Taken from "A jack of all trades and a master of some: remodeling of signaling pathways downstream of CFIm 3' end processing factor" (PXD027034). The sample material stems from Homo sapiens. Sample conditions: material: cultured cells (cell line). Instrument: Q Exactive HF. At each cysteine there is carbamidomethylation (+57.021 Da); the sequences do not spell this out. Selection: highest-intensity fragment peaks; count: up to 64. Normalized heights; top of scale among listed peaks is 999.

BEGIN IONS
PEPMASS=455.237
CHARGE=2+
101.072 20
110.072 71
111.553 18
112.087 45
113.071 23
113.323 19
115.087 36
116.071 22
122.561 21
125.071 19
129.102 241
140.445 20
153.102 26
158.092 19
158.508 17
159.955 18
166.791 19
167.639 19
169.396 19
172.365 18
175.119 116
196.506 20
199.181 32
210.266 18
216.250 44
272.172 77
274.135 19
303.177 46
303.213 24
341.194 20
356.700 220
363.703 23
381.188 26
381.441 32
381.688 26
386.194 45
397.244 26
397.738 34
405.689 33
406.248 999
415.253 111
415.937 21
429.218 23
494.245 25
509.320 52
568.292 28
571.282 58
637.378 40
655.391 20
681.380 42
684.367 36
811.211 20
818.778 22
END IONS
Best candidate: RLS[Phospho]VAQR (high)
PTMs: phosphorylation on S3; Chemical formula: C34H65N14O13P; Measured neutral mass: 908.459 Da; Order not shown by the fragments: R1-A5
Interpreted peaks: imm(Q) = 101.07 | imm(R-NH3) = 112.09 | y1-NH3 = 158.09 | y1 = 175.12 | y2 = 303.18 | precursor-H3PO4++ = 406.25 | b5-H3PO4 = 509.32 | b6-H3PO4 = 637.38 | y6-H3PO4 = 655.39